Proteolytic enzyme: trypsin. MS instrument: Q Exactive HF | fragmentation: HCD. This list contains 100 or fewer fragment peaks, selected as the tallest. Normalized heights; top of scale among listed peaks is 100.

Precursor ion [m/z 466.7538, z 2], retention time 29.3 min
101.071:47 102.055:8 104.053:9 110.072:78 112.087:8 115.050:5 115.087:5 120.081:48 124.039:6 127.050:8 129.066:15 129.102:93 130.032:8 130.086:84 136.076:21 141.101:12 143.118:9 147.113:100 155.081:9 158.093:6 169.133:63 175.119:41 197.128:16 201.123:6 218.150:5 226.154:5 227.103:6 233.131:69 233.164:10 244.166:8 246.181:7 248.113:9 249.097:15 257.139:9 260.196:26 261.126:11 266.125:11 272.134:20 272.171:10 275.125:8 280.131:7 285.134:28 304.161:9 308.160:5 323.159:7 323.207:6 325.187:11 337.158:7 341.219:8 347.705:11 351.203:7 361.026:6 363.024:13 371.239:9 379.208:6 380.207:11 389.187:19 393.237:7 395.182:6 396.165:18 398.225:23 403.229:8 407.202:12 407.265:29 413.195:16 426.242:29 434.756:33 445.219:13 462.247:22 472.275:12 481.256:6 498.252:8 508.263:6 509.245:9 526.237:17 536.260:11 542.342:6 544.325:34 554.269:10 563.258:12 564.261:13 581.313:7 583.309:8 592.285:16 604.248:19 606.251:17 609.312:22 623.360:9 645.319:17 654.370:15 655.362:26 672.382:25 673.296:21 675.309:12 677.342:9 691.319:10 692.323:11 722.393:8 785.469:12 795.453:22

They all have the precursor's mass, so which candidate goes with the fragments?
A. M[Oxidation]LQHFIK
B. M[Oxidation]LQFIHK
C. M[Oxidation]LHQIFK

Answer: A
Matched fragment ions of the b and y series: 11 for A, 8 for B and 7 for C.

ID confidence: 99%
Fragment matches: imm Q 101.071; imm M 104.053; imm H 110.072; imm F 120.081; y1-H2O 129.102; y1-NH3 130.086; y1 147.113; b2-CH4SO 197.128; a2 233.131; y2 260.196; b2 261.126; b3-CH4SO 325.187; b5++ 337.158; internal LQH 379.208; b3 389.187; y6++ 393.237; y3 407.265; internal QHF 413.195; p-CH4SO++ 434.756; b4-CH4SO 462.247; a4 498.252; b4 526.237; y4 544.325; b5-CH4SO 609.312; y5-NH3 655.362; y5 672.382; b6-CH4SO 722.393; y6 785.469